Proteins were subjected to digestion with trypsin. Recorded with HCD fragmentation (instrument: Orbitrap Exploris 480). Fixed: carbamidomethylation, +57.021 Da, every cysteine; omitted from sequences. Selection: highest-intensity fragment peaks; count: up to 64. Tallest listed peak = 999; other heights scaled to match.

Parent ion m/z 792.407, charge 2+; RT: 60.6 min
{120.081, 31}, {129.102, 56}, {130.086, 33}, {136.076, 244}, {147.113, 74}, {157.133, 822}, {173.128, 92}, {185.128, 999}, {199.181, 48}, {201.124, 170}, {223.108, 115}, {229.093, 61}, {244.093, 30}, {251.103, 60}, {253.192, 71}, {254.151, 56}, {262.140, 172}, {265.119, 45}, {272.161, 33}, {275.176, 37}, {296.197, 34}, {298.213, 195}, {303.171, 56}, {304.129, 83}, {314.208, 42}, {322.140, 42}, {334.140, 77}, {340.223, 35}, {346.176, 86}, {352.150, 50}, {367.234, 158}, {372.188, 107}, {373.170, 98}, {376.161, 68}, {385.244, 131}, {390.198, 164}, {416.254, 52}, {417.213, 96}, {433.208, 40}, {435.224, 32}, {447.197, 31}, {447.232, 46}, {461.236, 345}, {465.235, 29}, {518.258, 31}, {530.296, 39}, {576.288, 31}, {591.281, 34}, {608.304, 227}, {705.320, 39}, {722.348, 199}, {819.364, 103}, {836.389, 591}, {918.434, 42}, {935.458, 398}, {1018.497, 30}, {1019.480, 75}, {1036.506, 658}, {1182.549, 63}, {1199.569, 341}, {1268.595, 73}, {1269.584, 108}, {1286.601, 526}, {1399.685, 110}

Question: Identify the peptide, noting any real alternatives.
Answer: ALLSYTVNNFAQDK
Estimated confidence: firm

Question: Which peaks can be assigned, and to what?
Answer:
y1	147.113
y2	262.140
y3	390.198
y4	461.236
y5	608.304
y6	722.348
y7	836.389
y8	935.458
y9	1036.506
y10	1199.569
y11	1286.601
y12	1399.685
b2	185.128
b3	298.213
b4	385.244
y1-H2O	129.102
y1-NH3	130.086
y3-H2O	372.188
y3-NH3	373.170
y5-NH3	591.281
y6-NH3	705.320
y7-NH3	819.364
y8-NH3	918.434
y9-H2O	1018.497
y9-NH3	1019.480
y10-NH3	1182.549
y11-H2O	1268.595
y11-NH3	1269.584
b4-H2O	367.234
b5-H2O	530.296
a2	157.133
int LS-CO	173.128
int LS	201.124
int SY-CO	223.108
int NN	229.093
int QD	244.093
int SY	251.103
int YT	265.119
int LLS-H2O	296.197
int LLS	314.208
int SYT-H2O	334.140
int SYT	352.150
int NNF	376.161
int NNFA	447.197
int LSYT	465.235
imm F	120.081
imm Y	136.076

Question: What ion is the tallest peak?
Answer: m/z 185.128 corresponds to b2, i.e. the first 2 residues (AL), charge 1+.

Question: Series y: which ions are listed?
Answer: y1, y2, y3, y4, y5, y6, y7, y8, y9, y10, y11 and y12.

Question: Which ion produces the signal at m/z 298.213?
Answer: Ion: b3. m/z: 298.213. Corresponds to the first 3 residues (ALL), charge 1+.

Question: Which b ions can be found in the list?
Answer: b2, b3 and b4.